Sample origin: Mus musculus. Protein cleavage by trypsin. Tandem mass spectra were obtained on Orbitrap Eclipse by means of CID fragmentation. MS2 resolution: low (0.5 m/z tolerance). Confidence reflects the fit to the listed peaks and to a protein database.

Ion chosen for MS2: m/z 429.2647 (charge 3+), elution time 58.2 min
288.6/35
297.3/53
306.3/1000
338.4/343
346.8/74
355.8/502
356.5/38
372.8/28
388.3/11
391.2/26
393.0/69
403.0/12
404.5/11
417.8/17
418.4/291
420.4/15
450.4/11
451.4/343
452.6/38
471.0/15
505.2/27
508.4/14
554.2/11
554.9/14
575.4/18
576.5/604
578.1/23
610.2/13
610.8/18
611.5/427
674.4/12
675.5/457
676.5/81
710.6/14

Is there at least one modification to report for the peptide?
Yes, it bears a TMTpro tag on the N-terminus and a TMTpro tag on K7.

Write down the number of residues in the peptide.
7 amino acid residues.

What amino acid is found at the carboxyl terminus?
Lysine, symbol K.

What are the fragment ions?
y(1)+ at 451.4; y(4)++ at 355.8; y(5)++ at 391.2; b(2)+ at 505.2; b(3)+ at 576.5; b(6)++ at 418.4; y(1)+ iso1 at 452.6

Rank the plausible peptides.
  (tmtpro)-VTAAMGK(tmtpro) (fairly high, 95%)

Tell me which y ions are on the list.
y1, y4 and y5.

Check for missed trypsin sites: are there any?
No missed cleavages.